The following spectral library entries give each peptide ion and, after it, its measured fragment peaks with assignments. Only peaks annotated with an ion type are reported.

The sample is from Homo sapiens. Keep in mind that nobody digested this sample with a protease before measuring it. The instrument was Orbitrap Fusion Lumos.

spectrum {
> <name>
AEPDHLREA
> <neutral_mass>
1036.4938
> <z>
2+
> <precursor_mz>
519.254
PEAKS
	110.072 -- 1 <imm(H)>
	173.093 -- 7 <a2>
	201.088 -- 6 <b2>
	213.088 -- 1 <int. PD>
	375.200 -- 1 <y3>
	488.284 -- 3 <y4>
	625.344 -- 15 <y5>
	740.371 -- 7 <y6>
	819.413 -- 8 <b7>
	837.424 -- 100 <y7>
	948.456 -- 8 <b8>
	966.468 -- 2 <y8>
	1037.504 -- 19 <p>
}
Conf.: near certain

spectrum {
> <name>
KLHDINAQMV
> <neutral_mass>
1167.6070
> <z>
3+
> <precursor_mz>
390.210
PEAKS
	104.053 -- 27 <imm(M)>
	118.086 -- 29 <y1>
	249.127 -- 14 <y2>
	607.358 -- 13 <b5>
	704.374 -- 34 <b6-NH3>
	721.401 -- 38 <b6>
	775.417 -- 41 <b7-NH3>
	792.439 -- 100 <b7>
	920.498 -- 30 <b8>
}
Conf.: near certain

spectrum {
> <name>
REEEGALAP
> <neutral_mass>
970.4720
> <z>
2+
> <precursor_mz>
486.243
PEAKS
	116.071 -- 47 <y1>
	187.108 -- 14 <y2>
	544.238 -- 1 <b4>
	601.260 -- 5 <b5>
	644.302 -- 2 <a6>
	654.287 -- 1 <b6-H2O>
	672.297 -- 53 <b6>
	757.386 -- 19 <a7>
	785.381 -- 72 <b7>
	828.424 -- 37 <a8>
	839.393 -- 1 <b8-NH3>
	856.418 -- 100 <b8>
}
Conf.: near certain

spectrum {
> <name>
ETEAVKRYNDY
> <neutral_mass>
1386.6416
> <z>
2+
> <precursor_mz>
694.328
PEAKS
	203.104 -- 1 <a2>
	213.088 -- 2 <b2-H2O>
	231.099 -- 2 <b2>
	342.131 -- 3 <b3-H2O>
	360.142 -- 2 <b3>
	413.169 -- 2 <b4-H2O>
	431.179 -- 2 <b4>
	730.319 -- 4 <y5>
	814.446 -- 1 <b7>
	858.415 -- 10 <y6>
	957.483 -- 7 <y7>
	1028.520 -- 10 <y8>
	1073.542 -- 1 <b9-H2O>
	1091.552 -- 2 <b9>
	1139.552 -- 2 <y9-H2O>
	1157.563 -- 11 <y9>
	1188.567 -- 5 <b10-H2O>
	1206.580 -- 12 <b10>
	1258.610 -- 7 <y10>
	1387.656 -- 100 <p>
}
Conf.: near certain

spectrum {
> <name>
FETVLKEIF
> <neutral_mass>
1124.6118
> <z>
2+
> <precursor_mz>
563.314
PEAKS
	120.081 -- 100 <imm(F)>
	166.087 -- 44 <y1>
	249.124 -- 80 <a2>
	277.119 -- 52 <b2>
	536.312 -- 17 <y4>
	649.393 -- 28 <y5>
	847.459 -- 55 <b7>
	849.510 -- 54 <y7>
	960.540 -- 41 <b8>
}
Conf.: near certain